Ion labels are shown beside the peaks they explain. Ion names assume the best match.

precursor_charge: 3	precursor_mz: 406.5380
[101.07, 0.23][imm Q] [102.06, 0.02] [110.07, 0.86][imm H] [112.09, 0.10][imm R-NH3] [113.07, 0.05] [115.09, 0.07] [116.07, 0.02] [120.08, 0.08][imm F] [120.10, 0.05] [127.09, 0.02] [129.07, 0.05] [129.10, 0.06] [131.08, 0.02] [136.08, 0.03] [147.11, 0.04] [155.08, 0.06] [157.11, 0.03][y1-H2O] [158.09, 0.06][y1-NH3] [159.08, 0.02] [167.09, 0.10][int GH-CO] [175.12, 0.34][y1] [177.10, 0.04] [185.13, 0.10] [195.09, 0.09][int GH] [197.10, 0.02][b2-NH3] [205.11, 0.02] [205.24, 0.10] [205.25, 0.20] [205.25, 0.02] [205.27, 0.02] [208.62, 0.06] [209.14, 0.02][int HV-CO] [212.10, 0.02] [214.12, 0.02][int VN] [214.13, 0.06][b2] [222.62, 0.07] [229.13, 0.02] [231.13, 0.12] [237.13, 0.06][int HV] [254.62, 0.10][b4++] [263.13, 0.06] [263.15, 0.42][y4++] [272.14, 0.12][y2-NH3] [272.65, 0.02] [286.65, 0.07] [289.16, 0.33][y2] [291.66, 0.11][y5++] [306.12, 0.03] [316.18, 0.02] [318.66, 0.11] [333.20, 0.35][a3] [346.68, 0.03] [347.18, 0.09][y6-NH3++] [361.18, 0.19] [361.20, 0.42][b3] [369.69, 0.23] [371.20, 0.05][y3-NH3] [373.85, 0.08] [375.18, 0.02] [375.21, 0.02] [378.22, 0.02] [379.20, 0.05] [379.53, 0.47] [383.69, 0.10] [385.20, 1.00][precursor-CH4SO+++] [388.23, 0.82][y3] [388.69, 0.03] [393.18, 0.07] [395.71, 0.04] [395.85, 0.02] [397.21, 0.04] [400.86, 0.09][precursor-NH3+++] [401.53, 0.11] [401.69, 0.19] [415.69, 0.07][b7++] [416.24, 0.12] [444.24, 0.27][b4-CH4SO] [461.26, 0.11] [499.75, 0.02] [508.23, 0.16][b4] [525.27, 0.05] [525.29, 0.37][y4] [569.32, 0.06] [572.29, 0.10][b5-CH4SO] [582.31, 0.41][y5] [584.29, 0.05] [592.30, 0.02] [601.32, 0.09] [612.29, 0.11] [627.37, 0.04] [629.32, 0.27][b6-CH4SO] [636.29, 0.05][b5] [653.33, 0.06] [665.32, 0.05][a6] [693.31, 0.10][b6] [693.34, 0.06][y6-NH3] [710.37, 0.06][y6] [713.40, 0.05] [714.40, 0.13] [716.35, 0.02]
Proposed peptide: RGFM[Oxidation]QGHVNR
Confidence: 99%
Not ruled out: none
Molecular formula: C50H80N20O14S
Monoisotopic mass: 1216.5884 Da
Intensity explained: 65%
Protein's organism: Homo sapiens

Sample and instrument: Organism(s): Homo sapiens. Recorded for this sample: strain: HEK293; material: cells; method: SILAC labelling; fraction: 08. Protease: trypsin. Ion dissociation was performed by HCD.